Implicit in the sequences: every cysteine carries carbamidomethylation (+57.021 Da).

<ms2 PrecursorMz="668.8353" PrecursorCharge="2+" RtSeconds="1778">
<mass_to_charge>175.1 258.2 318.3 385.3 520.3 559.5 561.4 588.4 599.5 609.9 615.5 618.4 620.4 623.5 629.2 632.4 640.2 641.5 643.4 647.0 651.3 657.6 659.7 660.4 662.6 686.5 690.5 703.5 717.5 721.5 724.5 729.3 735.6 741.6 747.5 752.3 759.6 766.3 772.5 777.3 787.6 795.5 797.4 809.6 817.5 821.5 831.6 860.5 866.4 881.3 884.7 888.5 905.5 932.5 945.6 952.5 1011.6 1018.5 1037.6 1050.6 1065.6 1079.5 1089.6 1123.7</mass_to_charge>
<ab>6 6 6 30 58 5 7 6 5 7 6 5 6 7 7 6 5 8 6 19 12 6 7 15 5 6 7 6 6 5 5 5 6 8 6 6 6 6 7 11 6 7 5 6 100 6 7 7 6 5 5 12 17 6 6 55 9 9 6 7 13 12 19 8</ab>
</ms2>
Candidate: TRFDPYGDLPR, 99%
Modifications: none
Molecular formula: C60H89N17O18
Theoretical neutral mass: 1335.6571 Da
Precursor mass error: -0.8 ppm
Share of listed intensity explained: 43%
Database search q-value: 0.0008
Observed mass: 1335.656 Da
Order not shown by the fragments: P5-D8
Peak labels: 175.1 -> y1 | 258.2 -> b2 | 385.3 -> y3 | 520.3 -> b4 | 618.4 -> y10²⁺ | 817.5 -> y7 | 932.5 -> y8 | 952.5 -> b8 | 1037.6 -> a9 | 1065.6 -> b9 | 1079.5 -> y9

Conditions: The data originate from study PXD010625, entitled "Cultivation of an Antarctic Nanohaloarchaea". The study cultivates the Antarctic nanohaloarchaeon Candidatus Nanohaloarchaeum antarcticus and shows it depends on the haloarchaeal host Halorubrum lacusprofundi. Proteomics of an enrichment co-culture rich in the nanohaloarchaeon assessed its metabolic pathways and the very large SPEARE protein. Protein from one culture was separated by gel electrophoresis into molecular-weight slices, and each slice was analysed. Sample conditions: run type: fraction series; organism: Candidatus Nanohaloarchaeum antarcticus with Halorubrum lacusprofundi (enrichment co-culture); material: cells (whole cell protein extract); extract: SDS-PAGE gel slice, in-gel trypsin digest; fraction: gel slice 95-175 kDa. Digestion: trypsin. Mass spectrometer used: Orbitrap Fusion Lumos. Fragments were measured at unit resolution, so match them within 0.5 m/z.